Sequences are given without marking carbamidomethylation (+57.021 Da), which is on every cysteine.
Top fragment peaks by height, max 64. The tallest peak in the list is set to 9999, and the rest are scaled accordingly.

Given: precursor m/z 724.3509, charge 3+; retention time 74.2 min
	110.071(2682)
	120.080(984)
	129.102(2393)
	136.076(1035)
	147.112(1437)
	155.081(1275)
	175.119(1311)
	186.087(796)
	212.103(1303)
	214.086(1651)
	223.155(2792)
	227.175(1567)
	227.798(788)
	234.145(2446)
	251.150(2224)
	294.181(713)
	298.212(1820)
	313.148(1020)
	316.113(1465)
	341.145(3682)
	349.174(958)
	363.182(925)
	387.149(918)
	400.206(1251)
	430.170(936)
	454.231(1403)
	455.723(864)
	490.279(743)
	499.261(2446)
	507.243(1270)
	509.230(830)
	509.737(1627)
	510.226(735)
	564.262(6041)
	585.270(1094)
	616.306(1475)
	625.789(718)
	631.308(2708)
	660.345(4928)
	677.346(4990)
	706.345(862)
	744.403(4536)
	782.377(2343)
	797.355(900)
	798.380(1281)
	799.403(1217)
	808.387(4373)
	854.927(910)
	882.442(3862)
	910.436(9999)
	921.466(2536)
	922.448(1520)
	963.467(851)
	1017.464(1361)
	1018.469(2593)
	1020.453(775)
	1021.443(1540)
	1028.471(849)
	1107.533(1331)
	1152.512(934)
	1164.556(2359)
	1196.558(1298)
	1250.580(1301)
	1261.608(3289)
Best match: LNRDPEGQPGGELMLGGTDSK (99%)
Calculated mass: 2170.0324 Da
Precursor mass error: -0.7 ppm
Cleavages seen: 14 of 20
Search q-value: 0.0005
Observed mass: 2170.031 Da
Peptide ends: one end was not made by the enzyme
Order not fixed by the main ion series: L1-D4, P5-E6, G11-E12, G17-T18
Assignments:
  147.112 y1
  234.145 y2
  349.174 y3
  507.243 y5
  564.262 y6
  677.346 y7
  808.387 y8
  921.466 y9
  1107.533 y11
  1164.556 y12
  1261.608 y13
  631.308 y13++
  499.261 b4
  363.182 b6++
  782.377 b7
  910.436 b8
  455.723 b8++
  1250.580 b12
  625.789 b12++
  129.102 y1-H2O
  882.442 a8
  155.081 internal PG
  186.087 internal GQ
  212.103 internal PGG
  341.145 internal PGGE
  454.231 internal PGGEL
  585.270 internal PGGELM

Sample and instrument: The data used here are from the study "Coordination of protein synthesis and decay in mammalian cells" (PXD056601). Material from Mus musculus was analysed. Cleavage enzyme: trypsin. Acquired on Orbitrap Exploris 480 with HCD.